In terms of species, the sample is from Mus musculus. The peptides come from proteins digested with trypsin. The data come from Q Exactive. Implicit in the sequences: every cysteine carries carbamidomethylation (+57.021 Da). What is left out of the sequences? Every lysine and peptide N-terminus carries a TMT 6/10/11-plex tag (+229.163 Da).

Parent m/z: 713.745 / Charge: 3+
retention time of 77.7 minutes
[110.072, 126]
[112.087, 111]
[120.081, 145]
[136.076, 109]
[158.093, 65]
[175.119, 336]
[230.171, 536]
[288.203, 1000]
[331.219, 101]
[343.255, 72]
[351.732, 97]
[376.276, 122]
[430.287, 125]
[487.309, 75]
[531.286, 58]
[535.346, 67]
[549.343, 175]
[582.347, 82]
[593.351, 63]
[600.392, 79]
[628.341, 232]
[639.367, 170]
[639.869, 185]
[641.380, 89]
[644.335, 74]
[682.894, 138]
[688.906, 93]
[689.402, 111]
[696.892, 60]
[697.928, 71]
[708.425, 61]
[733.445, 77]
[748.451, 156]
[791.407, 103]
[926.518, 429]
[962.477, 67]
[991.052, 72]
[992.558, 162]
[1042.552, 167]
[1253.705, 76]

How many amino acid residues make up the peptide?
A total of 15 residues.

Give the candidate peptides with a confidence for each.
TVYFKPSLTPSGDLR - 99%

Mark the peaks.
112.087 R-NH3 immonium, 120.081 F immonium, 136.076 Y immonium, 158.093 y1-NH3, 175.119 y1, 230.171 tag ion, 288.203 y2, 331.219 b1, 430.287 b2, 549.343 b5++, 593.351 b3, 641.380 b7++, 644.335 y6, 697.928 b8++, 748.451 b9++, 926.518 b13++, 1042.552 y10

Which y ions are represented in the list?
y1, y2, y6 and y10.

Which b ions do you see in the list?
b1, b2, b3, b5, b7, b8, b9 and b13.

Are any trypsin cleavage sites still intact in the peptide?
Missed cleavages: none.